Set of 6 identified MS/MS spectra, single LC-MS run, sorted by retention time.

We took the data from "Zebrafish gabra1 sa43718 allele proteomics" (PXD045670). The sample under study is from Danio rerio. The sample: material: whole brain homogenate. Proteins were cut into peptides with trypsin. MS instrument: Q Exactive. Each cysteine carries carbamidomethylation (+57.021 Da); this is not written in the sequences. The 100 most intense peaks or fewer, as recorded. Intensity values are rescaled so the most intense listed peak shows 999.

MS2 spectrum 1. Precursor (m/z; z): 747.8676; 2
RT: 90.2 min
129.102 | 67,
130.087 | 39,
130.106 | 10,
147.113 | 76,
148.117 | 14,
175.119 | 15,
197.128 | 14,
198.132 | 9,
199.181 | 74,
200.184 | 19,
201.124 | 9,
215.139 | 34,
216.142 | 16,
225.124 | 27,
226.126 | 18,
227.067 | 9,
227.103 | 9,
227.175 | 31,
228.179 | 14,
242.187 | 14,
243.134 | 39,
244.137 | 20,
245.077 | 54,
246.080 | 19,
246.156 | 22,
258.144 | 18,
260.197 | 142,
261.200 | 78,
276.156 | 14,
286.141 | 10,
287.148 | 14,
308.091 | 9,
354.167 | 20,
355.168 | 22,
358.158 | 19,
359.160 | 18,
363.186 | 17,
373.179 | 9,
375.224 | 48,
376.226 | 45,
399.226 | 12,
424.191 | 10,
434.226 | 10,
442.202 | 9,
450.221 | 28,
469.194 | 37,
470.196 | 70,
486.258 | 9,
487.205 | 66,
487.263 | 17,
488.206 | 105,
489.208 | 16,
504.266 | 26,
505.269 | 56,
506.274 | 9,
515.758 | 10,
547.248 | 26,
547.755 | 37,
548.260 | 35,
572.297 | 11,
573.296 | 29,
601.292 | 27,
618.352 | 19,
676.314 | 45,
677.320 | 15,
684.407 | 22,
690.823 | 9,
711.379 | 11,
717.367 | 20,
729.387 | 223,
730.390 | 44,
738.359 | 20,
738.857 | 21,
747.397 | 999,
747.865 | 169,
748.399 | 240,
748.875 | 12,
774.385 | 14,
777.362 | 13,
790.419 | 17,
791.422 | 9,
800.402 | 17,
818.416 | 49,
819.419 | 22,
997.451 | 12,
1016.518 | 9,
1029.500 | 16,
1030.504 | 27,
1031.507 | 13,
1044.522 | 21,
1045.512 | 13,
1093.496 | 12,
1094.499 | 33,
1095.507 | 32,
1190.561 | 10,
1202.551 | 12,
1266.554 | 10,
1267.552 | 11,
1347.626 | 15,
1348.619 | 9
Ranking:
1. FRGGEVATPESSEK isolated at M+1 99%
Ions assigned:
147.11 → y_1
129.10 → y_1-H2O
818.42 → b_8
676.31 → y_6
130.09 → y_1-NH3
450.22 → y_4
819.42 → b_8 13C
738.86 → parent-NH3++
1044.52 → b_10
717.37 → b_7
738.36 → parent-H2O++
258.14 → y_2-H2O
800.40 → b_8-H2O
363.19 → y_3
790.42 → a_8
1347.63 → b_13
677.32 → y_6 13C
287.15 → b_2-NH3
148.12 → y_1 13C
276.16 → y_2
777.36 → y_7
130.11 → y_1-H2O 13C
1190.56 → y_12
791.42 → a_8 13C
1348.62 → b_13 13C
1016.52 → a_10

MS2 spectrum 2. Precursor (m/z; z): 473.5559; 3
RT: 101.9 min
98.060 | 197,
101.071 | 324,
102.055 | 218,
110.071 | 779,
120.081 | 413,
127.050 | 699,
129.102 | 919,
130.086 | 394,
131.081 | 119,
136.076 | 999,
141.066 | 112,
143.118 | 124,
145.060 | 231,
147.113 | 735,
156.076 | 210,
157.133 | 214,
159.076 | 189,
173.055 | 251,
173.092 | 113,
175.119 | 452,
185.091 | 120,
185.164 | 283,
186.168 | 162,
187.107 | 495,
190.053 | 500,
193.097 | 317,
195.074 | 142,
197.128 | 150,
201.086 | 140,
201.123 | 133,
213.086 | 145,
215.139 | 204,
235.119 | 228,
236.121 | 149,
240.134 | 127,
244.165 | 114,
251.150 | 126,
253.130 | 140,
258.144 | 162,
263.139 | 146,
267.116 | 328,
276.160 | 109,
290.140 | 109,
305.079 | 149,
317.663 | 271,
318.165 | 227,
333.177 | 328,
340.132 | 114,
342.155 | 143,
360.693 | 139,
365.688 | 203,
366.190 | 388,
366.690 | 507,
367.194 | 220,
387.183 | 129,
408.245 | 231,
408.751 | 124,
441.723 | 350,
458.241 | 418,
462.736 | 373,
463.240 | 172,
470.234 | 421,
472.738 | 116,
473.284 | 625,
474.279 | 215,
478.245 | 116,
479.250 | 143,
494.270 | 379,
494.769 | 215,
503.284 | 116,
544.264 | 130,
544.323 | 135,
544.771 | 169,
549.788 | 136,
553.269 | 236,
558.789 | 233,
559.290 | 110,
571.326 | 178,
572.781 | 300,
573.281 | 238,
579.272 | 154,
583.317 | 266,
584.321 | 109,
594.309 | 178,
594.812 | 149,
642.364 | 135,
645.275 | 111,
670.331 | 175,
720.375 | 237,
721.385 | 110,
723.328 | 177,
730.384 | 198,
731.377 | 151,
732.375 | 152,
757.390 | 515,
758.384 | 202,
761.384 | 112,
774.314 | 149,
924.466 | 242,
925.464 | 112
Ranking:
1. GDTGYGFHLHGEK isolated at M+1 99%
Ions assigned:
136.08 → imm. Y
129.10 → y_1-H2O
110.07 → imm. H
147.11 → y_1
470.23 → y_4
120.08 → imm. F
130.09 → y_1-NH3
462.74 → y_8++
333.18 → y_3
572.78 → y_10++
583.32 → y_5
173.06 → b_2
924.47 → y_8
573.28 → y_10++ 13C
720.38 → y_6
145.06 → a_2
102.06 → imm. E
463.24 → y_8++ 13C
258.14 → y_2-H2O
342.16 → int GFH
360.69 → y_6++
544.26 → y_9++
925.46 → y_8 13C
584.32 → y_5 13C

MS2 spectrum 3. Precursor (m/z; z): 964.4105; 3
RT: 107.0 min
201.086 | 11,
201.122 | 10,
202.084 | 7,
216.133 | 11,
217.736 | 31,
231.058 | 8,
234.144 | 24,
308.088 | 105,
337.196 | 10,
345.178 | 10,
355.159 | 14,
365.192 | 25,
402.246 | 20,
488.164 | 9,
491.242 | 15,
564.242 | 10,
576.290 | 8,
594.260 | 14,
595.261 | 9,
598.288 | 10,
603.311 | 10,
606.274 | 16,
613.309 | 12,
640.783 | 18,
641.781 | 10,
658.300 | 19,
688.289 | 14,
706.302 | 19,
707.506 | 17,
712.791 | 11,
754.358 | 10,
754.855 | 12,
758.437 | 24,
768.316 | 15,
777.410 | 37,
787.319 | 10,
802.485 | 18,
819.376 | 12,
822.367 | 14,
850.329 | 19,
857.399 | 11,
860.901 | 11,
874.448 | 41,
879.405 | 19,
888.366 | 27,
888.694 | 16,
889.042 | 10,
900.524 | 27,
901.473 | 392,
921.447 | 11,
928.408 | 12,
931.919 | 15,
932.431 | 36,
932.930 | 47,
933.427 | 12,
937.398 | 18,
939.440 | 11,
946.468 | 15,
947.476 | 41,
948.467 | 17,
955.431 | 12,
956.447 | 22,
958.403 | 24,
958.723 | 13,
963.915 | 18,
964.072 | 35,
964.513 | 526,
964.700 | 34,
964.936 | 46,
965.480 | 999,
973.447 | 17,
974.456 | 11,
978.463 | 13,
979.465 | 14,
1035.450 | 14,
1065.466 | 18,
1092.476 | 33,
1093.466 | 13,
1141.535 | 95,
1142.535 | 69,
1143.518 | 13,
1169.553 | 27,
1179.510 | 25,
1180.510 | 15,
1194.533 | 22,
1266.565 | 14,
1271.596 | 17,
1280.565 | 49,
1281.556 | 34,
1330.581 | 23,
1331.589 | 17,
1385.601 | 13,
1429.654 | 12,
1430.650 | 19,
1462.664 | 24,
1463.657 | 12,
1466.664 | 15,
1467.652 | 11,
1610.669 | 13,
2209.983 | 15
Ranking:
1. GGIHNDLDDQEDDSVTSGGKEDDEQSK isolated at M+1 99%
Ions assigned:
1280.57 → y_12
964.07 → parent+++
1092.48 → y_10
888.37 → y_24+++
1179.51 → y_11
365.19 → b_4
958.40 → parent-NH3+++
234.14 → y_2
850.33 → y_7
1065.47 → b_10
937.40 → b_9
640.78 → y_12++
888.69 → y_24+++ 13C
606.27 → y_5
491.24 → y_4
1180.51 → y_11 13C
1466.66 → y_14
822.37 → b_8
594.26 → b_6
1035.45 → y_9
1610.67 → b_15
712.79 → b_13++
216.13 → y_2-H2O
337.20 → a_4
345.18 → y_3-NH3
595.26 → b_6 13C

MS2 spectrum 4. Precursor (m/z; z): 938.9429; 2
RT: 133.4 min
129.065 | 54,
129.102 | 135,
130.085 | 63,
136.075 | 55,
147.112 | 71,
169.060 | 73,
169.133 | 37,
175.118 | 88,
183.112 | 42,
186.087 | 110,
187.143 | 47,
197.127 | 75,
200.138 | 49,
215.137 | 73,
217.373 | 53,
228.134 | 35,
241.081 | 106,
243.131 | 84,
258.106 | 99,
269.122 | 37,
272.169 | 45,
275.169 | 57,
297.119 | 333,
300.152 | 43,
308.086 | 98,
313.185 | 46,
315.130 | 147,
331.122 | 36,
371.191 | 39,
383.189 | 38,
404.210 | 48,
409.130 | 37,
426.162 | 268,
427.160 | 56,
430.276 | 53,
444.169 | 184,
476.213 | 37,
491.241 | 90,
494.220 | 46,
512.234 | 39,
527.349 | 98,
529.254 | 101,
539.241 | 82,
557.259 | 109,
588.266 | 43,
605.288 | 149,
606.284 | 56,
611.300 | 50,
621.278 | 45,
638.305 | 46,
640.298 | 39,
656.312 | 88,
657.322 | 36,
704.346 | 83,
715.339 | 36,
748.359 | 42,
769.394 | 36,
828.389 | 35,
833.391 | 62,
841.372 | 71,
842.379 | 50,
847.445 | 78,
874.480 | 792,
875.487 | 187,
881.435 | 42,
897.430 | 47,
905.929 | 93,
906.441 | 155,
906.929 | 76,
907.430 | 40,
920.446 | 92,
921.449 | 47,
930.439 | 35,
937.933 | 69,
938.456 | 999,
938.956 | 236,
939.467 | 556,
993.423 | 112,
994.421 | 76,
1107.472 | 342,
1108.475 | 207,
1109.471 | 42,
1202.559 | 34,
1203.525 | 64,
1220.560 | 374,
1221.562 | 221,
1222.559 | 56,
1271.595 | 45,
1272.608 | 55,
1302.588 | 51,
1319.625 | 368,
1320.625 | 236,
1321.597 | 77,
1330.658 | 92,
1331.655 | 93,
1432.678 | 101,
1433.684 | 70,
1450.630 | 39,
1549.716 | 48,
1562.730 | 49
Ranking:
1. EGQEIVLNCEVNSEGAK isolated at M+1 99%
Ions assigned:
1220.56 → y_11
1319.63 → y_12
1107.47 → y_10
297.12 → b_3-H2O
426.16 → b_4-H2O
1320.63 → y_12 13C
1221.56 → y_11 13C
1108.48 → y_10 13C
444.17 → b_4
605.29 → y_6
315.13 → b_3
129.10 → y_1-H2O
993.42 → y_9
186.09 → int GQ
557.26 → b_5
529.25 → a_5
1432.68 → y_13
258.11 → int QE
491.24 → y_5
656.31 → b_6
243.13 → int EI
704.35 → y_7
539.24 → b_5-H2O
994.42 → y_9 13C
215.14 → int EI-CO
169.06 → b_2-H2O
147.11 → y_1
1433.68 → y_13 13C
1203.53 → y_11-NH3
130.09 → y_1-NH3
833.39 → y_8
275.17 → y_3
1222.56 → y_11 13C2
1272.61 → b_11 13C
129.07 → int GA
1302.59 → y_12-NH3
200.14 → y_2-H2O
404.21 → y_4
638.31 → b_6-H2O
1271.60 → b_11
588.27 → y_6-NH3
1109.47 → y_10 13C2
371.19 → int QEI
769.39 → b_7
331.12 → int NSE
228.13 → int LN
1202.56 → y_11-H2O

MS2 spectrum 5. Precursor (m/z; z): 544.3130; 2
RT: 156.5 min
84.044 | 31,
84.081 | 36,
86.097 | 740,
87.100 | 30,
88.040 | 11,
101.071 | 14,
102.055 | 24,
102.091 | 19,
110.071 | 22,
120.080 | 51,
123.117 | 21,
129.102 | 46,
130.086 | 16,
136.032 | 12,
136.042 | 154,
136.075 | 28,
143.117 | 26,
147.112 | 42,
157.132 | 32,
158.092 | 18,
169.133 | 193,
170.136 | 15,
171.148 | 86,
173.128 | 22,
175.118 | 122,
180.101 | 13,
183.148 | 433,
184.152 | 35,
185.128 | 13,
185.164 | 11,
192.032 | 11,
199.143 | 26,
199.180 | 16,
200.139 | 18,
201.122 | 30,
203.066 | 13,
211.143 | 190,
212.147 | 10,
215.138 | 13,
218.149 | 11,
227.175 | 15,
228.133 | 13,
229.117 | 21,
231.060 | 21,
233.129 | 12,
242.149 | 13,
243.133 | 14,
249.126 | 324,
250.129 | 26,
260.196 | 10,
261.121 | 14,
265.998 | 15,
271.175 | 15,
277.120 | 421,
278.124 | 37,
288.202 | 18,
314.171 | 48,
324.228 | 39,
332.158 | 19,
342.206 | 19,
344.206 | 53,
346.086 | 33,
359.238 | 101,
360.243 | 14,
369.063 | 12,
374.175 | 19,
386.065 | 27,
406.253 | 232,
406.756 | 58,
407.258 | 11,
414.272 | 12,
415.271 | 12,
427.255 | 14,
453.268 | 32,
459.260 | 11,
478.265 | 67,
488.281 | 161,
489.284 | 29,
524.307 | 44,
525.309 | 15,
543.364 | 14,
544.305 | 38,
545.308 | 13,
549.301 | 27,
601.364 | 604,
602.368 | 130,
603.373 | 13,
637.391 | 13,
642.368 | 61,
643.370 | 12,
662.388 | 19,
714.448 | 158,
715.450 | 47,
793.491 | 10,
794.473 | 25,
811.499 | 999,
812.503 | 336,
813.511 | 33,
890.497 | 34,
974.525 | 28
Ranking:
1. LM(diox)PILEAIR 90%
Ions assigned:
811.50 → y_7
86.10 → imm. L/I
601.36 → y_5
183.15 → int PI-CO
277.12 → b_2
812.50 → y_7 13C
249.13 → a_2
406.25 → y_7++
211.14 → int PI
488.28 → y_4
714.45 → y_6
602.37 → y_5 13C
175.12 → y_1
359.24 → y_3
406.76 → y_7++ 13C
314.17 → int LEA
715.45 → y_6 13C
524.31 → int PILEA
324.23 → int PIL
278.12 → b_2 13C
184.15 → int PI-CO 13C
813.51 → y_7 13C2
157.13 → int AI-CO
453.27 → int PILE
84.04 → imm. E-H2O
87.10 → imm. L/I 13C
489.28 → y_4 13C
974.53 → y_8
250.13 → a_2 13C
794.47 → y_7-NH3
102.06 → imm. E
374.18 → b_3
288.20 → y_2
158.09 → y_1-NH3
199.18 → int IL-CO
271.18 → y_2-NH3
525.31 → int PILEA 13C
227.18 → int IL
427.26 → int ILEA
243.13 → int LE
360.24 → y_3 13C
637.39 → int PILEAI
215.14 → int LE-CO
185.13 → int AI
603.37 → y_5 13C2
407.26 → y_7++ 13C2
212.15 → int PI 13C
793.49 → y_7-H2O

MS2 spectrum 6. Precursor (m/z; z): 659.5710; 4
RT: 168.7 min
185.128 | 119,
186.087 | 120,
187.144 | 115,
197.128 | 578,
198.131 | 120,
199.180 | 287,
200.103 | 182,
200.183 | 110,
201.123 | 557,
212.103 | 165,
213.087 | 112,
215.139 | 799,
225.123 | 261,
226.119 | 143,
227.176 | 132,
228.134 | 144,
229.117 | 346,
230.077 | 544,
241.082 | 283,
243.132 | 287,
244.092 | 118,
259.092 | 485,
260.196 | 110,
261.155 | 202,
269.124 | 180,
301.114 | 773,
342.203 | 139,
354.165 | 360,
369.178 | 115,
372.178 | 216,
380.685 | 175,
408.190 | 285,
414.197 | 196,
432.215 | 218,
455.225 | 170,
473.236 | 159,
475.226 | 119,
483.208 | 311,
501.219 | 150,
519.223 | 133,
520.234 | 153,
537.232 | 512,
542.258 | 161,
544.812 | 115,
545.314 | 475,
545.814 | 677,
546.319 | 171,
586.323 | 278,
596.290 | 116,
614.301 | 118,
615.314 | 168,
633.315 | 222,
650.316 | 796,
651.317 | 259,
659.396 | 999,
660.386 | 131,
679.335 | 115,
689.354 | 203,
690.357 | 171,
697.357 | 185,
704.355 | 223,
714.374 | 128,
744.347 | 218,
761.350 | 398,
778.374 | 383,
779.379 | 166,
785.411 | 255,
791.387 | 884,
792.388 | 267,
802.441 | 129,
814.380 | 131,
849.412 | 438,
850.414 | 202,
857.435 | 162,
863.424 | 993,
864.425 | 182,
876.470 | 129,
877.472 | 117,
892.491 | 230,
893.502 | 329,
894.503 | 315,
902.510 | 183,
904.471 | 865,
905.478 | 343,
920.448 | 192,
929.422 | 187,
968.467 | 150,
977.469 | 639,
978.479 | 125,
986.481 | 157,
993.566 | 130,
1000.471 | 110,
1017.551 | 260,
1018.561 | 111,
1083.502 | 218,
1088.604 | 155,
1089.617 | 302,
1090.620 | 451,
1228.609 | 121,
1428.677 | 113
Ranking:
1. ELEEISERLEEAGGATAAQIEM(ox)NK isolated at M+1 99%
Ions assigned:
215.14 → a_2
650.32 → y_5
537.23 → y_4
849.41 → y_7
761.35 → y_6-NH3
778.37 → y_6
354.17 → b_3-H2O
483.21 → b_4-H2O
243.13 → b_2
408.19 → y_3
225.12 → b_2-H2O
651.32 → y_5 13C
785.41 → y_7-CH4SO
372.18 → b_3
261.16 → y_2
850.41 → y_7 13C
920.45 → y_8
380.69 → y_6-H2O++
779.38 → y_6 13C
473.24 → y_4-CH4SO
986.48 → b_8
501.22 → b_4
968.47 → b_8-H2O
519.22 → y_4-H2O
714.37 → y_6-CH4SO
1228.61 → b_10
186.09 → int AGG
614.30 → b_5
596.29 → b_5-H2O
1428.68 → b_12